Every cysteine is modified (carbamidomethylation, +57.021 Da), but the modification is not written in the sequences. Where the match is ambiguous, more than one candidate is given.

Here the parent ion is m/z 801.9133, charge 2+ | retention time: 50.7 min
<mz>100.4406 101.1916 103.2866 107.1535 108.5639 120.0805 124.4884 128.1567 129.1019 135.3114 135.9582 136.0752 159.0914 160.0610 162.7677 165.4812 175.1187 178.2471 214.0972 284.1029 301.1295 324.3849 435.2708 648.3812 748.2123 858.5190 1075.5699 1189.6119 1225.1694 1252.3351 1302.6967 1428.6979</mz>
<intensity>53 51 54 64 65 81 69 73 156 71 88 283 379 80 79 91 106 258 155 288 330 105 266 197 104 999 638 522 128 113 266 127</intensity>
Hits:
1) WNLNGCPINVFIR (confidence 0.99)
Modifications: only the fixed ones | Monoisotopic mass: 1601.8137 Da | Precursor mass error: -1.0 ppm | Bonds covered: 7 of 12 | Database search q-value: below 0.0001 | Protein's organism: Prevotella intermedia | Observed mass: 1601.812 Da | Residues whose order the peaks leave open: W1-N2, G5-C6, P7-I8, N9-V10, F11-I12
Marked peaks: 858.5190 y7, 1075.5699 y9, 1189.6119 y10, 159.0914 immonium W, 301.1295 b2, 284.1029 b2-17, 435.2708 y3, 1302.6967 y11, 648.3812 y5, 1428.6979 b12, 175.1187 y1, 120.0805 immonium F

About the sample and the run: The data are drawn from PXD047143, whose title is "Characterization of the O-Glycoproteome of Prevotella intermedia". Sample: Prevotella intermedia ATCC 25611 = DSM 20706. Experimental condition: strain: ATCC 25611. Cleavage enzyme: trypsin. Tandem mass spectra were obtained on Orbitrap Fusion Lumos.